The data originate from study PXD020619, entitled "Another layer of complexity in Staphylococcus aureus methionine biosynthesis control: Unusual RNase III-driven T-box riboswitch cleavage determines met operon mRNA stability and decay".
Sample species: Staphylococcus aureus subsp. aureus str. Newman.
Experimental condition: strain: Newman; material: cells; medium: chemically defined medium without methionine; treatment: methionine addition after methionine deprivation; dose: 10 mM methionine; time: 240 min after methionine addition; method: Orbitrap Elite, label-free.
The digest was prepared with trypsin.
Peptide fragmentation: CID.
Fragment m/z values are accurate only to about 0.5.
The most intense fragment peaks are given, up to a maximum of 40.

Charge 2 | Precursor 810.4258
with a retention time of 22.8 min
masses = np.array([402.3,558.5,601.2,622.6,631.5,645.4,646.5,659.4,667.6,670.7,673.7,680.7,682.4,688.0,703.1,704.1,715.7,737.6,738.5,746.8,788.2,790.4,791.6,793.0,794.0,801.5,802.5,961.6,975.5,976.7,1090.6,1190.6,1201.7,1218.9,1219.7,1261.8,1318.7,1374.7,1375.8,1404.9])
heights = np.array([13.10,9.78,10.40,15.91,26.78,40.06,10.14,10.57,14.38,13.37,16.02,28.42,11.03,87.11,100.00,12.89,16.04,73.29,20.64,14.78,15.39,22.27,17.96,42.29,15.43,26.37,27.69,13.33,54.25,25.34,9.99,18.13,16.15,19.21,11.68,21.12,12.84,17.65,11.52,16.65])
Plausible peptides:
  SKADQDK[Carbamidomethyl]MTQALVK, highly likely, 85%
Modifications: carbamidomethylation on K7; Elemental formula: C67H118N20O24S; Calculated monoisotopic mass: 1618.8349 Da; Mass error: +1.4 ppm; Intensity explained: 70%; Bonds covered: 12 of 13; Protein: Elongation factor G (fusA, A6QEJ9); Location: 416-429; Measured neutral mass: 1618.837 Da; Stretches of unproven order: S1-K2
Assigned peaks: b4 (402.3) | y5 (558.5) | b11^2 (631.5) | b6 (645.4) | b6+i (646.5) | y6 (659.4) | y11^2 (667.6) | b12^2 (688.0) | y12^2 (703.1) | b13^2 (737.6) | y7 (790.4) | p-H2O^2 (801.5) | b8 (961.6) | y8 (975.5) | y8+i (976.7) | y9 (1090.6) | b10 (1190.6) | y10-NH3 (1201.7) | y10 (1218.9) | y10+i (1219.7) | b11 (1261.8) | b12 (1374.7) | b12+i (1375.8) | y12 (1404.9)